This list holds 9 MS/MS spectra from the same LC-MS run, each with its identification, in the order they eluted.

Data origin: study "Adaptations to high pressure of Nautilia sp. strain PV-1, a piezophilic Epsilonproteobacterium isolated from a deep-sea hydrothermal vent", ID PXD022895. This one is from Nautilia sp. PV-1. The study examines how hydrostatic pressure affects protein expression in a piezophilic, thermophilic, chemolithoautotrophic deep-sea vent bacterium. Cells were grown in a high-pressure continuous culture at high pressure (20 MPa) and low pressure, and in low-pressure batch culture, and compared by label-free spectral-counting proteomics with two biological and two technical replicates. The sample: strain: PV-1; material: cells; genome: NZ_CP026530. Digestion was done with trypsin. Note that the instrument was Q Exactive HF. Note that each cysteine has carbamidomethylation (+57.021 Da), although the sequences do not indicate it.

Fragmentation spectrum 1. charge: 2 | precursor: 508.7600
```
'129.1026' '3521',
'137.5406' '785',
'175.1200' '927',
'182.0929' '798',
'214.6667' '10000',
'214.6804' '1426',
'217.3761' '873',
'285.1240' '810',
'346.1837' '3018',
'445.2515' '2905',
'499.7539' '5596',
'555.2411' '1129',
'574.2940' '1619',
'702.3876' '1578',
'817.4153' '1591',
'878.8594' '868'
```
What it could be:
1. QADKEVGNR, probability 99%
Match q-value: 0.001; Neutral mass: 1015.505 Da
Peak labels: 175.1200 -> y1 | 346.1837 -> y3 | 445.2515 -> y4 | 574.2940 -> y5 | 702.3876 -> y6 | 817.4153 -> y7 | 182.0929 -> b2-H2O | 555.2411 -> b5-NH3 | 499.7539 -> parent-H2O²⁺

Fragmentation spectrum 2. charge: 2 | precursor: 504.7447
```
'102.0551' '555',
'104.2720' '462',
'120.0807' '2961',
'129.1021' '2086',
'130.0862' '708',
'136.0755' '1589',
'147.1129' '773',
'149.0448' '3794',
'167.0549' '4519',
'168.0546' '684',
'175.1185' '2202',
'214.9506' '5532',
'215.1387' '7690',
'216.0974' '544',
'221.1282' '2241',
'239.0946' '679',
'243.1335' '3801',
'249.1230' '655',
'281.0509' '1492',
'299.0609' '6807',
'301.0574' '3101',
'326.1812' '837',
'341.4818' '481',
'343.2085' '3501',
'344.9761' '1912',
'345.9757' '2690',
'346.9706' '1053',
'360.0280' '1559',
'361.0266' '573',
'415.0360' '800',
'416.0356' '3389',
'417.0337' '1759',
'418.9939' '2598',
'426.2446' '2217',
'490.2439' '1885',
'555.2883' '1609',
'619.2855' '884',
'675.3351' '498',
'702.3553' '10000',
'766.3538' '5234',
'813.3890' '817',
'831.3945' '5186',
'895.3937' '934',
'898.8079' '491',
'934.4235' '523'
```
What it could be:
1. IEFEM(ox)PAR, probability 99%
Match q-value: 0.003; Neutral mass: 1007.475 Da
Peak labels: 175.1185 -> y1 | 343.2085 -> y3 | 490.2439 -> y4 | 619.2855 -> y5 | 766.3538 -> y6 | 895.3937 -> y7 | 243.1335 -> b2 | 326.1812 -> y3-NH3 | 426.2446 -> y4-CH4SO | 555.2883 -> y5-CH4SO | 702.3553 -> y6-CH4SO | 831.3945 -> y7-CH4SO | 215.1387 -> a2 | 102.0551 -> Imm-E | 120.0807 -> Imm-F

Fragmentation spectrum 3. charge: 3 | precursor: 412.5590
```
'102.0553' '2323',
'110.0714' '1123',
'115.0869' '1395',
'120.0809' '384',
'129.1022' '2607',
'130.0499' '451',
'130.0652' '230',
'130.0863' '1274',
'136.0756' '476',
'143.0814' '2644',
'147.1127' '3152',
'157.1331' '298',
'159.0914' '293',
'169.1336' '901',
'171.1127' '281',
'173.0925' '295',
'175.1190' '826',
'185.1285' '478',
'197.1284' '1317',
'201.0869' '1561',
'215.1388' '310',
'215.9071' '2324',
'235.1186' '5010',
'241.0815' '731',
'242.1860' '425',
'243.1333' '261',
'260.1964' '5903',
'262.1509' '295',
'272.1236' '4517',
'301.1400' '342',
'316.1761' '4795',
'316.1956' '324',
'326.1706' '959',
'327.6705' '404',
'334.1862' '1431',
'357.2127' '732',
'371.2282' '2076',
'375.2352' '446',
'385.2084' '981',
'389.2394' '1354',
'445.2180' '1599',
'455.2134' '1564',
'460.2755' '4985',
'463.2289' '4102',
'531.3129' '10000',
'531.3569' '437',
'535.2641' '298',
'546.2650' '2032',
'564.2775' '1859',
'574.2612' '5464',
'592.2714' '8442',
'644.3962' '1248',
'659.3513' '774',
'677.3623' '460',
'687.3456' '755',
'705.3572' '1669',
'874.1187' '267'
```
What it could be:
1. HPVEEIAAEIK, probability 99%
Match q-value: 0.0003; Neutral mass: 1234.655 Da
Peak labels: 147.1127 -> y1 | 260.1964 -> y2 | 389.2394 -> y3 | 460.2755 -> y4 | 531.3129 -> y5 | 644.3962 -> y6 | 235.1186 -> b2 | 334.1862 -> b3 | 463.2289 -> b4 | 592.2714 -> b5 | 705.3572 -> b6 | 129.1022 -> y1-H2O | 130.0863 -> y1-NH3 | 242.1860 -> y2-H2O | 371.2282 -> y3-H2O | 316.1761 -> b3-H2O | 445.2180 -> b4-H2O | 574.2612 -> b5-H2O | 687.3456 -> b6-H2O | 564.2775 -> a5 | 677.3623 -> a6 | 115.0869 -> internal AA-CO | 143.0814 -> internal AA | 157.1331 -> internal IA-CO | 169.1336 -> internal PV-CO | 173.0925 -> internal AE-CO | 185.1285 -> internal IA | 197.1284 -> internal PV | 201.0869 -> internal AE | 215.1388 -> internal EI-CO | 243.1333 -> internal EI | 272.1236 -> internal AAE | 326.1706 -> internal PVE | 385.2084 -> internal EIAA | 455.2134 -> internal PVEE | 102.0553 -> Imm-E | 110.0714 -> Imm-H

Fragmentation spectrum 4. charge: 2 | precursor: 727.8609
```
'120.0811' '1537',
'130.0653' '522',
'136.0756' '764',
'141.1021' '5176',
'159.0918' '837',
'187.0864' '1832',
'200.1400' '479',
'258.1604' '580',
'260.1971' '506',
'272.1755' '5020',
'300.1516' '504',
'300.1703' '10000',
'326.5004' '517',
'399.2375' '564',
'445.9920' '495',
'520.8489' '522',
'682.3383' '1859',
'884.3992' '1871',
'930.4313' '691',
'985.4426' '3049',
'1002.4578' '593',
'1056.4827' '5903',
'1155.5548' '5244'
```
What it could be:
1. LWVATSDYSGDIK, probability 99%
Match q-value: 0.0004; Neutral mass: 1453.707 Da
Peak labels: 260.1971 -> y2 | 682.3383 -> y6 | 884.3992 -> y8 | 985.4426 -> y9 | 1056.4827 -> y10 | 1155.5548 -> y11 | 300.1703 -> b2 | 399.2375 -> b3 | 272.1755 -> a2 | 136.0756 -> Imm-Y | 159.0918 -> Imm-W

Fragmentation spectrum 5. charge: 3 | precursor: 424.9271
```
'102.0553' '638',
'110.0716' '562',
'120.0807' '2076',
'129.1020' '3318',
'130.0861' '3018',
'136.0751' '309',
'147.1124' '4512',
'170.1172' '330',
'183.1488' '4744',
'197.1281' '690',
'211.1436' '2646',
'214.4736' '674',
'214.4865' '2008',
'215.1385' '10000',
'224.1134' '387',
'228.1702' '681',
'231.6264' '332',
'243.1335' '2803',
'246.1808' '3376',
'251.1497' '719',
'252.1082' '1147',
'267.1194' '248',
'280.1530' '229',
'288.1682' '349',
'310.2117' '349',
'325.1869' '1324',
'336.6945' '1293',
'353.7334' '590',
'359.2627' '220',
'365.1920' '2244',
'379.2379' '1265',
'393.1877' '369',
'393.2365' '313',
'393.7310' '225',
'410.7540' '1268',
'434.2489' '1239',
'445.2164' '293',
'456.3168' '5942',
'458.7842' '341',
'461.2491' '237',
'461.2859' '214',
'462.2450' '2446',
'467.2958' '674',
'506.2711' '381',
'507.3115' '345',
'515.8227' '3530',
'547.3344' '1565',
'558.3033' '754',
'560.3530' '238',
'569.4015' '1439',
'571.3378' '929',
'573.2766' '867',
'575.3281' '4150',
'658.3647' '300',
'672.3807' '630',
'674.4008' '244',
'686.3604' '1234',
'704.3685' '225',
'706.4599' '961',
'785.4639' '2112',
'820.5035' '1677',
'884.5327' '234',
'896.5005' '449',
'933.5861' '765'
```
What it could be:
1. IEPLNHLPIVK, probability 99%
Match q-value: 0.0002; Neutral mass: 1271.759 Da
Peak labels: 147.1124 -> y1 | 246.1808 -> y2 | 359.2627 -> y3 | 456.3168 -> y4 | 569.4015 -> y5 | 706.4599 -> y6 | 353.7334 -> y6²⁺ | 820.5035 -> y7 | 410.7540 -> y7²⁺ | 933.5861 -> y8 | 467.2958 -> y8²⁺ | 515.8227 -> y9²⁺ | 243.1335 -> b2 | 704.3685 -> b6 | 129.1020 -> y1-H2O | 130.0861 -> y1-NH3 | 228.1702 -> y2-H2O | 458.7842 -> y8-NH3²⁺ | 507.3115 -> y9-NH3²⁺ | 571.3378 -> y10-H2O²⁺ | 686.3604 -> b6-H2O | 896.5005 -> b8-H2O | 215.1385 -> a2 | 183.1488 -> internal PL-CO | 211.1436 -> internal PL | 224.1134 -> internal NH-CO | 251.1497 -> internal HL | 252.1082 -> internal NH | 310.2117 -> internal PIV | 325.1869 -> internal PLN | 365.1920 -> internal LNH | 461.2859 -> internal HLPI | 462.2450 -> internal PLNH | 575.3281 -> internal PLNHL | 672.3807 -> internal PLNHLP | 102.0553 -> Imm-E | 110.0716 -> Imm-H

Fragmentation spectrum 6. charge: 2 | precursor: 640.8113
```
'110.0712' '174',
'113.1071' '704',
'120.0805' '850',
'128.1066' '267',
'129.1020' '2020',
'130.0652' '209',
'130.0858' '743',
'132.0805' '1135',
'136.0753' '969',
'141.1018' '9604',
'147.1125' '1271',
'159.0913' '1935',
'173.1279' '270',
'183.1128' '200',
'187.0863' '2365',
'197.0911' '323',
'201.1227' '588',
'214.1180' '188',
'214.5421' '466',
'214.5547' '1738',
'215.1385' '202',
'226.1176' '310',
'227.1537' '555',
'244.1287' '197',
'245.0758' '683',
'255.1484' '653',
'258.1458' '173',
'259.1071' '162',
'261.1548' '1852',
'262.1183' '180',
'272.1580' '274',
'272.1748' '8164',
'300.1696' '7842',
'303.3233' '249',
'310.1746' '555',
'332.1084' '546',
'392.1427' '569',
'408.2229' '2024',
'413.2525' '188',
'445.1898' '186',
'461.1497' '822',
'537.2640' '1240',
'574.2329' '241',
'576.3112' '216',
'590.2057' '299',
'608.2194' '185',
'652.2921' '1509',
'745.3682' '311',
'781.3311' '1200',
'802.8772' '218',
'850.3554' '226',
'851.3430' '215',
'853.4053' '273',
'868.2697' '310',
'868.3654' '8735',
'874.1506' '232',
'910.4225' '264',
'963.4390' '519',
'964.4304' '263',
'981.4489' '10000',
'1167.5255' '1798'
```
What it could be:
1. IWISEDEFNK, probability 99%
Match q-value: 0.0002; Neutral mass: 1279.608 Da
Peak labels: 147.1125 -> y1 | 261.1548 -> y2 | 408.2229 -> y3 | 537.2640 -> y4 | 652.2921 -> y5 | 781.3311 -> y6 | 868.3654 -> y7 | 981.4489 -> y8 | 1167.5255 -> y9 | 300.1696 -> b2 | 413.2525 -> b3 | 129.1020 -> y1-H2O | 130.0858 -> y1-NH3 | 244.1287 -> y2-NH3 | 850.3554 -> y7-H2O | 851.3430 -> y7-NH3 | 963.4390 -> y8-H2O | 964.4304 -> y8-NH3 | 272.1748 -> a2 | 173.1279 -> internal IS-CO | 183.1128 -> internal IS-H2O | 201.1227 -> internal IS | 245.0758 -> internal ED | 262.1183 -> internal FN | 332.1084 -> internal SED | 392.1427 -> internal DEF | 445.1898 -> internal ISED | 461.1497 -> internal SEDE | 120.0805 -> Imm-F | 159.0913 -> Imm-W

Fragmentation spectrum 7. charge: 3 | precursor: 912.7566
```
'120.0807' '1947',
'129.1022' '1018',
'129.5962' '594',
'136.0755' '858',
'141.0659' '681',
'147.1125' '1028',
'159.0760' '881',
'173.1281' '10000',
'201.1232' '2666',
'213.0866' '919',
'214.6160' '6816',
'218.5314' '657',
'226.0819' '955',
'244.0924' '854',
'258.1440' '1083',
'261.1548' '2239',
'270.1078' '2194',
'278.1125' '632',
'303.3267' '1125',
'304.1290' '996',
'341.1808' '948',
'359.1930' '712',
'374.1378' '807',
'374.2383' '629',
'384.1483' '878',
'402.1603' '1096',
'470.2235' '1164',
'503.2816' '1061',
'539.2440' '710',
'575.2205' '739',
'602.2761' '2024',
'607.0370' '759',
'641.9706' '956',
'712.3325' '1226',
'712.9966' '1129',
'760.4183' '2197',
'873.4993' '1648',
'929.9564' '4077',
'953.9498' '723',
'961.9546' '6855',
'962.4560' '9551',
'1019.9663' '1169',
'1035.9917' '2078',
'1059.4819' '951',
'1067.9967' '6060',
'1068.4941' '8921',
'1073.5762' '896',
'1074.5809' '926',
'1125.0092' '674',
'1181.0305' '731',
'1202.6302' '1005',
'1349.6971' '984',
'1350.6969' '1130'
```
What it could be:
1. SIGTENPDPEM(ox)AEFEAELKEELNK, probability 99%
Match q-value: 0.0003; Neutral mass: 2735.248 Da
Peak labels: 147.1125 -> y1 | 261.1548 -> y2 | 374.2383 -> y3 | 503.2816 -> y4 | 760.4183 -> y6 | 873.4993 -> y7 | 1073.5762 -> y9 | 1202.6302 -> y10 | 1349.6971 -> y11 | 961.9546 -> y16²⁺ | 1067.9967 -> y18²⁺ | 1125.0092 -> y19²⁺ | 201.1232 -> b2 | 258.1440 -> b3 | 359.1930 -> b4 | 602.2761 -> b6 | 129.1022 -> y1-H2O | 929.9564 -> y16-CH4SO²⁺ | 1035.9917 -> y18-CH4SO²⁺ | 1059.4819 -> y18-NH3²⁺ | 1181.0305 -> y20-NH3²⁺ | 341.1808 -> b4-H2O | 470.2235 -> b5-H2O | 173.1281 -> a2 | 141.0659 -> internal GT-H2O | 159.0760 -> internal GT | 213.0866 -> internal PD | 226.0819 -> internal EN-H2O | 244.0924 -> internal EN | 374.1378 -> internal PEM(ox) | 402.1603 -> internal GTEN | 120.0807 -> Imm-F | 962.4560 -> y16²⁺ iso1 | 1068.4941 -> y18²⁺ iso1 | 1074.5809 -> y9 iso1 | 1350.6969 -> y11 iso1

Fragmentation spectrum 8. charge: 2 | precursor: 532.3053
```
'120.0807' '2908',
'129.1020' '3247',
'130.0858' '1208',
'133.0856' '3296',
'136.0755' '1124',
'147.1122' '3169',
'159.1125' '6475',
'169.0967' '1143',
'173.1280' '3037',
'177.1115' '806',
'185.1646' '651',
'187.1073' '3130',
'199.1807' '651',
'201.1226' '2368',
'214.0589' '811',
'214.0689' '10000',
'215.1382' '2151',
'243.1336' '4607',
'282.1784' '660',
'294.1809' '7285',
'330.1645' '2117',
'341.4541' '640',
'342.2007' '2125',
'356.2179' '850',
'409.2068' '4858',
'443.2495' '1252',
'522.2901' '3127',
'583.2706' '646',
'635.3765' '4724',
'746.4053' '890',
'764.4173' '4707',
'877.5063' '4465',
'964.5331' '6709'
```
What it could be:
1. VSLELIDFK, probability 99%
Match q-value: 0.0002; Neutral mass: 1062.596 Da
Peak labels: 147.1122 -> y1 | 294.1809 -> y2 | 409.2068 -> y3 | 522.2901 -> y4 | 635.3765 -> y5 | 764.4173 -> y6 | 877.5063 -> y7 | 964.5331 -> y8 | 187.1073 -> b2 | 129.1020 -> y1-H2O | 130.0858 -> y1-NH3 | 746.4053 -> y6-H2O | 169.0967 -> b2-H2O | 282.1784 -> b3-H2O | 159.1125 -> a2 | 173.1280 -> internal SL-CO | 201.1226 -> internal SL | 215.1382 -> internal LE-CO | 243.1336 -> internal LE | 330.1645 -> internal SLE | 342.2007 -> internal LID | 356.2179 -> internal LEL | 443.2495 -> internal SLEL | 120.0807 -> Imm-F

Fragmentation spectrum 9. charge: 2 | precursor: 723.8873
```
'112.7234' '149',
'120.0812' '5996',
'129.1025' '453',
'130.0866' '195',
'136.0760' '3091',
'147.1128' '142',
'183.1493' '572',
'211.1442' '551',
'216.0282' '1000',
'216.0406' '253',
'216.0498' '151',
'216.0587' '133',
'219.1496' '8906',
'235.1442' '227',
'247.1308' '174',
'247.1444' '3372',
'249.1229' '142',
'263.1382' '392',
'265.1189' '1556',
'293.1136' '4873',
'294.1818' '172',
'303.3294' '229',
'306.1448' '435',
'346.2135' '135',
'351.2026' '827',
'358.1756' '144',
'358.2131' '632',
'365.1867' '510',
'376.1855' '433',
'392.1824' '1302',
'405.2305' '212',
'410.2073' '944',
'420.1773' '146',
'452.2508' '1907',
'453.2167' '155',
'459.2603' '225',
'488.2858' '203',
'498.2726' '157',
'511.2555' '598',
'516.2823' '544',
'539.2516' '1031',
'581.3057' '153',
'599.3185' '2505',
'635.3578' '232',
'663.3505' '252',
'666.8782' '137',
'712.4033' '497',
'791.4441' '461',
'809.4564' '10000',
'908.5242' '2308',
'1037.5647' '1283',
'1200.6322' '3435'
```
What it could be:
1. FVYEVPIFTGFK, probability 99%
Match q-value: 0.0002; Neutral mass: 1445.760 Da
Peak labels: 147.1128 -> y1 | 294.1818 -> y2 | 351.2026 -> y3 | 452.2508 -> y4 | 599.3185 -> y5 | 712.4033 -> y6 | 809.4564 -> y7 | 405.2305 -> y7²⁺ | 908.5242 -> y8 | 1037.5647 -> y9 | 1200.6322 -> y10 | 247.1444 -> b2 | 410.2073 -> b3 | 539.2516 -> b4 | 129.1025 -> y1-H2O | 130.0866 -> y1-NH3 | 581.3057 -> y5-H2O | 791.4441 -> y7-H2O | 219.1496 -> a2 | 511.2555 -> a4 | 183.1493 -> internal PI-CO | 211.1442 -> internal PI | 235.1442 -> internal VY-CO | 249.1229 -> internal FT | 263.1382 -> internal VY | 265.1189 -> internal YE-CO | 293.1136 -> internal YE | 306.1448 -> internal FTG | 358.2131 -> internal PIF | 392.1824 -> internal VYE | 453.2167 -> internal FTGF | 459.2603 -> internal PIFT | 516.2823 -> internal PIFTG | 663.3505 -> internal PIFTGF | 120.0812 -> Imm-F | 136.0760 -> Imm-Y